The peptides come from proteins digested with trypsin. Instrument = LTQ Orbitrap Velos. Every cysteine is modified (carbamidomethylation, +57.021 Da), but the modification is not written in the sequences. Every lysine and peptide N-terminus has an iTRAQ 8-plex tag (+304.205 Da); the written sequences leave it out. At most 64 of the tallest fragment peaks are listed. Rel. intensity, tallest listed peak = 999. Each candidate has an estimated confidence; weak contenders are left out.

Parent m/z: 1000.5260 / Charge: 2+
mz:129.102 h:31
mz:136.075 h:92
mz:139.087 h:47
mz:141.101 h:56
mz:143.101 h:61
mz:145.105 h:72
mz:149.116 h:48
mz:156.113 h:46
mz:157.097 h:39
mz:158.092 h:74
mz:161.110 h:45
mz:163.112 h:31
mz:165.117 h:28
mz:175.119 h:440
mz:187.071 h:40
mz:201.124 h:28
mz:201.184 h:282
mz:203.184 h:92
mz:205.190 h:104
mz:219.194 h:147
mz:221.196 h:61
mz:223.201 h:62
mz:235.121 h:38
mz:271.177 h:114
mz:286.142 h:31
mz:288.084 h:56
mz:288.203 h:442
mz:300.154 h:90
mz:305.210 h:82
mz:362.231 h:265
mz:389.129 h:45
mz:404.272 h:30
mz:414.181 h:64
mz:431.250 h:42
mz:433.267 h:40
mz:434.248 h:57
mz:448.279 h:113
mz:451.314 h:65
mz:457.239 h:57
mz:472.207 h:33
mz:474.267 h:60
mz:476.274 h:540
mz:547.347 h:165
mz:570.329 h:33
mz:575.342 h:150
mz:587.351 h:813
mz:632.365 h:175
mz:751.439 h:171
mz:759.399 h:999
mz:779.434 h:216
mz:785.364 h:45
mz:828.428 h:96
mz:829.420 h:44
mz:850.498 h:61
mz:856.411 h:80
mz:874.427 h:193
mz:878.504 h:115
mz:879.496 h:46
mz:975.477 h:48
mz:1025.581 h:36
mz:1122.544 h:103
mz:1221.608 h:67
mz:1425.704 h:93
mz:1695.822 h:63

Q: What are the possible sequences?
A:
* GNVGFVFTN(deam)GDLGEIR	99%

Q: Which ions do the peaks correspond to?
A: 129.10 VG-CO internal; 157.10 VG internal; 158.09 y1-NH3; 175.12 y1; 187.07 GE internal; 271.18 y2-NH3; 286.14 GDL internal; 288.08 N(deam)GD internal; 288.20 y2; 300.15 LGE internal; 305.21 whole tag; 362.23 b1; 389.13 TN(deam)GD internal; 448.28 a2; 457.24 y4-NH3; 474.27 y4; 476.27 b2; 547.35 a3; 570.33 y5-NH3; 575.34 b3; 587.35 y5; 632.37 b4; 751.44 a5; 759.40 y7; 779.43 b5; 856.41 y8-H2O; 874.43 y8; 878.50 b6; 975.48 y9; 1025.58 b7; 1122.54 y10; 1221.61 y11; 1425.70 y13; 1695.82 b14-NH3

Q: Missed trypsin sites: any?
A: Missed sites: 0.

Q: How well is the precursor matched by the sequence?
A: The m/z should be 1000.5232 in theory, so the error is +2.8 ppm.

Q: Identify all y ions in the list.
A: y1, y2, y4, y5, y7, y8, y9, y10, y11 and y13.